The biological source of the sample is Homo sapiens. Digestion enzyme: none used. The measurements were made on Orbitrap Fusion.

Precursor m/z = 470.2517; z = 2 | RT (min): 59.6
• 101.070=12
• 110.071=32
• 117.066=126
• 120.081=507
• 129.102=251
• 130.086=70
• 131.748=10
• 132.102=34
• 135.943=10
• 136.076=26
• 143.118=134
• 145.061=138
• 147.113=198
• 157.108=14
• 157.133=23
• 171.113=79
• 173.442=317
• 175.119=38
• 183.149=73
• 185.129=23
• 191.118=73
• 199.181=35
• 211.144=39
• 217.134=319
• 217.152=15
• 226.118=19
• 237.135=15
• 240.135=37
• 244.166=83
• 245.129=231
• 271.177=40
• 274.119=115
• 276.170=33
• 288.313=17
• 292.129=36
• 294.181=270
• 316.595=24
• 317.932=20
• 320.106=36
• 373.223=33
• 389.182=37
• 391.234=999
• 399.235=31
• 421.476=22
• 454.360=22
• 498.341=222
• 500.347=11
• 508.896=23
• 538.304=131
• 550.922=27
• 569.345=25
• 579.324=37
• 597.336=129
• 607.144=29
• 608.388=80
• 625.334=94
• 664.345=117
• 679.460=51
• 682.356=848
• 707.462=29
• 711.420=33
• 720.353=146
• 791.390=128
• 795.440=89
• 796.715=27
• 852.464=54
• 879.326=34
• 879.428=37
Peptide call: SGLGSFPFK
ID confidence: 99%
Modifications: none; Monoisotopic mass: 938.4862 Da; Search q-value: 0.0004; Source protein: G patch domain-containing protein 3 (GPATCH3, Q96I76); Protein's organism: Homo sapiens; Observed mass: 938.489 Da; Stretches of unproven order: none
Marked peaks:
| m/z | ion |
|---|---|
| 147.113 | y1 |
| 294.181 | y2 |
| 391.234 | y3 |
| 538.304 | y4 |
| 625.334 | y5 |
| 682.356 | y6 |
| 795.440 | y7 |
| 852.464 | y8 |
| 145.061 | b2 |
| 129.102 | y1-18 |
| 130.086 | y1-17 |
| 276.170 | y2-18 |
| 373.223 | y3-18 |
| 664.345 | y6-18 |
| 240.135 | b3-18 |
| 117.066 | a2 |
| 143.118 | internal-GL-28 |
| 171.113 | internal-GL |
| 217.134 | internal-FP-28 |
| 245.129 | internal-FP |
| 274.119 | internal-GSF-18 |
| 292.129 | internal-GSF |
| 389.182 | internal-GSFP |
| 120.081 | imm. F |